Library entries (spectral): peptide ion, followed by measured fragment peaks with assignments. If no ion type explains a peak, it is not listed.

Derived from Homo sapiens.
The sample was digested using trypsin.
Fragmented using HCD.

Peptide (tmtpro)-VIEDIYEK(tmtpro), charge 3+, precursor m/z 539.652
761.44 [999] (b4) | 136.08 [862] (imm(Y)) |
451.32 [395] (y1) | 404.28 [366] (b1) |
580.36 [358] (y2) | 743.43 [207] (y3) |
517.37 [194] (b2) | 874.52 [132] (b5) |
646.41 [118] (b3) | 305.22 [101] (intact tag) |
265.12 [84] (internal YE-28) | 562.35 [78] (y2-18) |
376.29 [68] (a1) | 281.68 [42] (y2-18^2) |
846.53 [39] (a5) | 227.07 [36] (internal ED-18) |
358.16 [33] (internal IED) | 245.08 [32] (internal ED) |
293.11 [23] (internal YE)
Match probability: 99%